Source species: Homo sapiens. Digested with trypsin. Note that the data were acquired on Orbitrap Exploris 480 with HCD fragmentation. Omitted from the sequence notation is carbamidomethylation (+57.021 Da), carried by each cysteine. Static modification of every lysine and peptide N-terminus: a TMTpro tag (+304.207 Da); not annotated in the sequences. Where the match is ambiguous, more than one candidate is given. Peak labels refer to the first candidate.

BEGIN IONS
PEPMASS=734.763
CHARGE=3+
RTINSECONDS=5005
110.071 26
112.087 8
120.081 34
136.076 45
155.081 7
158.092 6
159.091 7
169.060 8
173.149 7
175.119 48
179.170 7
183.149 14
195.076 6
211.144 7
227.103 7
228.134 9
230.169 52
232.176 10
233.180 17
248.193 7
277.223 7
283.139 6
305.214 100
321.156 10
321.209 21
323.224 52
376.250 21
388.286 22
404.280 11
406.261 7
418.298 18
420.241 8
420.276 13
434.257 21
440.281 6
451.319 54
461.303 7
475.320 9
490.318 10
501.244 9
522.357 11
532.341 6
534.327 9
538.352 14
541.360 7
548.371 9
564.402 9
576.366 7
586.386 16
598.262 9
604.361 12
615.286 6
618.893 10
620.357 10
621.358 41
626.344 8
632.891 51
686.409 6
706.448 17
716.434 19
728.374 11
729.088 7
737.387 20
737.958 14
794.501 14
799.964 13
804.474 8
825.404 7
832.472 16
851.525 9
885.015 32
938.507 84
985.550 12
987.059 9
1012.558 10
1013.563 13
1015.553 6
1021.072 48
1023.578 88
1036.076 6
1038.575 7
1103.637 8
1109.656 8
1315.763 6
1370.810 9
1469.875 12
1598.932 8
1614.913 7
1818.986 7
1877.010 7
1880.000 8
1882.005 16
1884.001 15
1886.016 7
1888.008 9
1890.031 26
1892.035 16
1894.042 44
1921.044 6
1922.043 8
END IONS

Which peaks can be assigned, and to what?
y1 (175.119), y3 (501.244), y4 (615.286), y5 (728.374), y7 (938.507), y8 (1370.810), y9 (1469.875), y10 (1598.932), y10++ (799.964), y12++ (885.015), b1 (434.257), b3 (604.361), b5 (832.472), b6++ (632.891), b8++ (737.958), b9++ (794.501), b10++ (851.525), y1-NH3 (158.092), y2-NH3 (321.156), y4-NH3 (598.262), a1 (406.261), a3 (576.366), a5 (804.474), precursor-NH3+++ (729.088), imm. R-NH3 (112.087), imm. Y (136.076), tag ion (305.214)

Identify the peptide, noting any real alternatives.
EGLEVKPILNYYR - high

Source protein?
Integrin alpha-8 (ITGA8, P53708), residues 615 to 627.

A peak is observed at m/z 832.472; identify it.
m/z 832.472 is b5: the first 5 residues (EGLEV), charge 1+.

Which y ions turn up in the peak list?
y1, y3, y4, y5, y7, y8, y9, y10 and y12.